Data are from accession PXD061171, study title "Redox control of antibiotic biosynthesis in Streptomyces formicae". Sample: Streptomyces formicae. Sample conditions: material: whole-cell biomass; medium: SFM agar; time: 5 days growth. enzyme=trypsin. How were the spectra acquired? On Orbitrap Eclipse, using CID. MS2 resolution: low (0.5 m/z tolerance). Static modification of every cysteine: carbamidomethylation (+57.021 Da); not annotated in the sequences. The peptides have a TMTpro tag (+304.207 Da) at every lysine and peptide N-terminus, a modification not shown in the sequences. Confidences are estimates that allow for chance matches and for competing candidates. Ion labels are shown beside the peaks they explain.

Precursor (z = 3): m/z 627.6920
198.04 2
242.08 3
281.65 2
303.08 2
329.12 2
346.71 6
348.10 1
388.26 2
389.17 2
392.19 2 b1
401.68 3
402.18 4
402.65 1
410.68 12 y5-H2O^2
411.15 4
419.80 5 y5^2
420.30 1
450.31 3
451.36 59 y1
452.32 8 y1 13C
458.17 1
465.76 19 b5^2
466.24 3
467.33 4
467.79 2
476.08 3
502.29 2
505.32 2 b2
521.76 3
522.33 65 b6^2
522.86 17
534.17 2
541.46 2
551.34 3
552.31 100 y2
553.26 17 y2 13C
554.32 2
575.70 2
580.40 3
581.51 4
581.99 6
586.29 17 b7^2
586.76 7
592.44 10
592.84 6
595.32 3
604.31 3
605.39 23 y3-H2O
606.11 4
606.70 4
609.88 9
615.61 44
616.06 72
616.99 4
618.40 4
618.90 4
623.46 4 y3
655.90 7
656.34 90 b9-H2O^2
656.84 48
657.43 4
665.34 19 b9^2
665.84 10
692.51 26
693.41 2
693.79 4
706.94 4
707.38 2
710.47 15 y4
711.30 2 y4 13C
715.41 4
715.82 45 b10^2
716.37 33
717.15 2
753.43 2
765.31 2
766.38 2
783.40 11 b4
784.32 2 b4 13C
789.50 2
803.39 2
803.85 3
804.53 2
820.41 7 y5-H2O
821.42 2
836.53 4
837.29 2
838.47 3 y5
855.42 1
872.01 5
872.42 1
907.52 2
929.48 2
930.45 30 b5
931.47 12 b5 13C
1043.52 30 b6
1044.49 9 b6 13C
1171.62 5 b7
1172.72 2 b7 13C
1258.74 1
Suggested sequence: SLYDFLQSATK
Est. probability: 99%
Modifications: only the fixed ones
Bond coverage: 9 of 10
Protein match: Cell envelope-associated transcriptional attenuator LytR-CpsA-Psr (KY5_7627, A0A291QMJ4)